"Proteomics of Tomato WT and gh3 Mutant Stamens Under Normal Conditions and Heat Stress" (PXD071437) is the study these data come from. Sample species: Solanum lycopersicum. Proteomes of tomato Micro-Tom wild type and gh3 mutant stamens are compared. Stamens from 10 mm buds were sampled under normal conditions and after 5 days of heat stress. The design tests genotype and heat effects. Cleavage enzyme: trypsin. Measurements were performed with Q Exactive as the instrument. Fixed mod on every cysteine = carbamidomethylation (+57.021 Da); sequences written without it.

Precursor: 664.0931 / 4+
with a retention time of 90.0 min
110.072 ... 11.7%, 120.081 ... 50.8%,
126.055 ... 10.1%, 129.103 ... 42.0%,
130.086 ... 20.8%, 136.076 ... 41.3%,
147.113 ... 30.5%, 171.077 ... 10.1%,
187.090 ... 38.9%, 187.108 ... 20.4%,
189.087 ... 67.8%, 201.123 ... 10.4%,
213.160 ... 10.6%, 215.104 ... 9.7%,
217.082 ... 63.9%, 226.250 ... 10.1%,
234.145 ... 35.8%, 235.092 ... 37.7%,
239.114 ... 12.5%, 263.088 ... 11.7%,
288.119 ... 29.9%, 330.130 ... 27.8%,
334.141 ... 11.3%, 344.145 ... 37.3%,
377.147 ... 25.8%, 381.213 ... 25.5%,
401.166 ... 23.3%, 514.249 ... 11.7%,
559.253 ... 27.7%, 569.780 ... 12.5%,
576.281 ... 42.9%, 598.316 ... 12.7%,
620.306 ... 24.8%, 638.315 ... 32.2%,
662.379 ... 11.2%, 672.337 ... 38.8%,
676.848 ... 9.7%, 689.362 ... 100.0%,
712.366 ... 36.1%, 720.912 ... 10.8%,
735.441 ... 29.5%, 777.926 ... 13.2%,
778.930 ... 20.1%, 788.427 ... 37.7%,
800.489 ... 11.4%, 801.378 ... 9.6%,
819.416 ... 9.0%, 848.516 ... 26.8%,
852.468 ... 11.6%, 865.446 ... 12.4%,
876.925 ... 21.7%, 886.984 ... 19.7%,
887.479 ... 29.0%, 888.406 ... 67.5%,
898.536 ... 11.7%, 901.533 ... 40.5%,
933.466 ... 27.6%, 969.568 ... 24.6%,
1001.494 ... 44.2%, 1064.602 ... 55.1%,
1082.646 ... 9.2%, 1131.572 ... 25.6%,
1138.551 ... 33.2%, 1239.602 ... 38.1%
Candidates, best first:
  AKDFNIVLDDVAITHLSYGAEFSK	secure
Modifications: none
Chemical formula: C121H185N29O38
Explained intensity: 62%
Order taken from the database: A1-N5, G19-E21
Ion assignments:
110.072 ... 11.7% <immonium H>, 120.081 ... 50.8% <immonium F>,
126.055 ... 10.1% <unknown>, 129.103 ... 42.0% <y1-H2O>,
130.086 ... 20.8% <y1-NH3>, 136.076 ... 41.3% <immonium Y>,
147.113 ... 30.5% <y1>, 171.077 ... 10.1% <unknown>,
187.090 ... 38.9% <unknown>, 187.108 ... 20.4% <DV-CO internal>,
189.087 ... 67.8% <unknown>, 201.123 ... 10.4% <LS internal>,
213.160 ... 10.6% <IV internal>, 215.104 ... 9.7% <DV internal>,
217.082 ... 63.9% <unknown>, 226.250 ... 10.1% <unknown>,
234.145 ... 35.8% <y2>, 235.092 ... 37.7% <unknown>,
239.114 ... 12.5% <TH internal>, 263.088 ... 11.7% <unknown>,
288.119 ... 29.9% <unknown>, 330.130 ... 27.8% <DDV internal>,
334.141 ... 11.3% <unknown>, 344.145 ... 37.3% <LDD internal>,
377.147 ... 25.8% <DFN internal>, 381.213 ... 25.5% <y3>,
401.166 ... 23.3% <DDVA internal>, 514.249 ... 11.7% <unknown>,
559.253 ... 27.7% <b5-NH3>, 569.780 ... 12.5% <y10 2+>,
576.281 ... 42.9% <b5>, 598.316 ... 12.7% <unknown>,
620.306 ... 24.8% <y11 2+>, 638.315 ... 32.2% <y6>,
662.379 ... 11.2% <unknown>, 672.337 ... 38.8% <b6-NH3>,
676.848 ... 9.7% <y12 2+>, 689.362 ... 100.0% <b6>,
712.366 ... 36.1% <y13 2+>, 720.912 ... 10.8% <unknown>,
735.441 ... 29.5% <unknown>, 777.926 ... 13.2% <unknown>,
778.930 ... 20.1% <unknown>, 788.427 ... 37.7% <b7>,
800.489 ... 11.4% <unknown>, 801.378 ... 9.6% <y7>,
819.416 ... 9.0% <y15 2+>, 848.516 ... 26.8% <unknown>,
852.468 ... 11.6% <unknown>, 865.446 ... 12.4% <unknown>,
876.925 ... 21.7% <y16 2+>, 886.984 ... 19.7% <unknown>,
887.479 ... 29.0% <unknown>, 888.406 ... 67.5% <y8>,
898.536 ... 11.7% <unknown>, 901.533 ... 40.5% <unknown>,
933.466 ... 27.6% <y17 2+>, 969.568 ... 24.6% <unknown>,
1001.494 ... 44.2% <y9>, 1064.602 ... 55.1% <unknown>,
1082.646 ... 9.2% <unknown>, 1131.572 ... 25.6% <b10>,
1138.551 ... 33.2% <y10>, 1239.602 ... 38.1% <y11>